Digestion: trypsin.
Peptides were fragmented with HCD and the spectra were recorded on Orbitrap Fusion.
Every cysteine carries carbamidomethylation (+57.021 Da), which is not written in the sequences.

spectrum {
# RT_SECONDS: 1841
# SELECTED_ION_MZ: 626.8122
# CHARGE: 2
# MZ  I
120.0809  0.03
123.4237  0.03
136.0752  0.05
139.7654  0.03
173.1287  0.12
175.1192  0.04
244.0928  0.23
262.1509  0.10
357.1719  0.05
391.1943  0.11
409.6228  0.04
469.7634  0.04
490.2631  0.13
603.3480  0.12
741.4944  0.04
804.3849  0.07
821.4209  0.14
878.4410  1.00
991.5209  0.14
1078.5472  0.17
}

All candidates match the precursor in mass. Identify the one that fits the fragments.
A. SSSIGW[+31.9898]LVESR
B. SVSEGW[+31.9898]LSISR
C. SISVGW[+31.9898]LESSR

A
Matched b and y ions stand at 9 for A, 2 for B and 2 for C.

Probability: 90%
Assignments:
ion	m/z
y1	175.12
b3-H2O	244.09
y2	262.15
y3	391.19
y4	490.26
y5	603.35
y6-NH3	804.38
y6	821.42
y7	878.44
y8	991.52
y9	1078.55